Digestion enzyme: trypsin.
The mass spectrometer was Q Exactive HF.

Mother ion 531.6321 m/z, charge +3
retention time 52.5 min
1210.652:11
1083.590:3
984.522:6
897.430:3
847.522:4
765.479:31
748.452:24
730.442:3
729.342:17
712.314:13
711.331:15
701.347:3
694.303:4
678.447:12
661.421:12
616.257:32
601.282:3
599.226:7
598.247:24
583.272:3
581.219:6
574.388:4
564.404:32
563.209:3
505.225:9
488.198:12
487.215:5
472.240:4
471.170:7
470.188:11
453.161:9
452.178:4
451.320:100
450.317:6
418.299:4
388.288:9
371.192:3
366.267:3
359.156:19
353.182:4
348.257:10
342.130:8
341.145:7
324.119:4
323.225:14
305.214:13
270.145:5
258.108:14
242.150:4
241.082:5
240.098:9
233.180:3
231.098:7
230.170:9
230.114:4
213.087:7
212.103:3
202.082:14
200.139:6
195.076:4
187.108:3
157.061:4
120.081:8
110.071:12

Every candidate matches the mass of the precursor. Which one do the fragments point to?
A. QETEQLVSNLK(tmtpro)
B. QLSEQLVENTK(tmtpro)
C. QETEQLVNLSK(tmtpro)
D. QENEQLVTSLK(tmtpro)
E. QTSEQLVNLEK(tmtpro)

(A)
A count of matched b and y ions gives 9 for A, 2 for B, 7 for C, 3 for D and 2 for E.

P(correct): 0.99
Fragment ions: y(1) at 451.320, y(2) at 564.404, y(3) at 678.447, y(4) at 765.479, b(2) at 258.108, b(3) at 359.156, b(4) at 488.198, b(5) at 616.257, b(6) at 729.342, y(3)-NH3 at 661.421, y(4)-NH3 at 748.452, y(5)-NH3 at 847.522, b(2)-H2O at 240.098, b(2)-NH3 at 241.082, b(3)-H2O at 341.145, b(3)-NH3 at 342.130, b(4)-H2O at 470.188, b(4)-NH3 at 471.170, b(5)-H2O at 598.247, b(5)-NH3 at 599.226, b(6)-H2O at 711.331, b(6)-NH3 at 712.314, b(8)-H2O at 897.430, a(2) at 230.114, a(6) at 701.347, internal-VS at 187.108, internal-SN at 202.082, internal-ET-H2O at 213.087, internal-ET at 231.098, internal-QL at 242.150, internal-EQL-H2O at 353.182, internal-EQL at 371.192, internal-TEQL at 472.240, cleaved tag at 305.214